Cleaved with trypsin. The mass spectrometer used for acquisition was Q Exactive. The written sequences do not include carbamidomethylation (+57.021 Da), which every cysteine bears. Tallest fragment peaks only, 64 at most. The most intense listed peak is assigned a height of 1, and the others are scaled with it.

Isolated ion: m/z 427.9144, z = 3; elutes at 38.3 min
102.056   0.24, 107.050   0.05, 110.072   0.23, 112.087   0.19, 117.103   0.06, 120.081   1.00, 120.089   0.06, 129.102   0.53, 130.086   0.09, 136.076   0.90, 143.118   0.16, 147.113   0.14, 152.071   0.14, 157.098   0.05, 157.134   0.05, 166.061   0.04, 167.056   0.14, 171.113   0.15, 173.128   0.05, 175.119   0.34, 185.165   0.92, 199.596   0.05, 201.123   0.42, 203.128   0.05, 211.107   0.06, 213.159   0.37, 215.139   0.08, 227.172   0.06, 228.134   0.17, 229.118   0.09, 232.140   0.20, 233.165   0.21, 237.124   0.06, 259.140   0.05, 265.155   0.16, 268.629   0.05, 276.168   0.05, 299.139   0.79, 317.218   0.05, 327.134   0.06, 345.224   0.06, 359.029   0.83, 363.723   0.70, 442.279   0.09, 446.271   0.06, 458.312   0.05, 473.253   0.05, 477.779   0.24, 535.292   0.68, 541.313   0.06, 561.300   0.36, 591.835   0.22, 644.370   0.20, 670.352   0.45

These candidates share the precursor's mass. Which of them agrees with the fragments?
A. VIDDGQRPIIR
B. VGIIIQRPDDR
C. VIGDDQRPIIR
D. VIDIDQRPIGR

Selected: D, VIDIDQRPIGR. For the b and y ions, the match counts are 5 for A, 3 for B, 4 for C and 9 for D.

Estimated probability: 99%
Peak annotations:
112.09 immonium R-NH3
175.12 y1
185.17 a2
213.16 b2
232.14 y2
345.22 y3
363.72 y6 2+
442.28 y4
477.78 y8 2+
535.29 y9 2+
591.84 y10 2+